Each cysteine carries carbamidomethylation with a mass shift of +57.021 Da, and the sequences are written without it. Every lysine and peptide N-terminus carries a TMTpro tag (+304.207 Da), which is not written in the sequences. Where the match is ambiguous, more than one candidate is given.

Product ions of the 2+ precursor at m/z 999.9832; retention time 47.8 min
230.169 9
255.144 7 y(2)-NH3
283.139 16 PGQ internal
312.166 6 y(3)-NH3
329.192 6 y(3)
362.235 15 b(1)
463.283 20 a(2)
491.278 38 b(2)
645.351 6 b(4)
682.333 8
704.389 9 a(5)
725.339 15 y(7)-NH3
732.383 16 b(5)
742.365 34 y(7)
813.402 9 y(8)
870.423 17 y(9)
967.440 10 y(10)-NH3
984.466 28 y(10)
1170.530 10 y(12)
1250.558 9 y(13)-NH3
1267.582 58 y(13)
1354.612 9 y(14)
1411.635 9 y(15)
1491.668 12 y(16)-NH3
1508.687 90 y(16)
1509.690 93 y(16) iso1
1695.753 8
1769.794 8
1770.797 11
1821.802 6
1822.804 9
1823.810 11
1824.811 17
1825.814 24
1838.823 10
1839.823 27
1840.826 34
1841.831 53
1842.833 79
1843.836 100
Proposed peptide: GEPGSPGENGAPGQMGPR
Conf.: high, 99%
Alternative assignments: none
Calculated mass: 1997.9550 Da
Intensity explained: 57%
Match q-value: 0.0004
Taxon: Homo sapiens

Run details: The sample under study is from Homo sapiens. Experimental condition: strain: IMR-90; material: lung fibroblast culture supernatant (secretome); method: TMT multiplexed, Orbitrap Fusion Lumos; extract: tryptic peptides. Digestion: trypsin.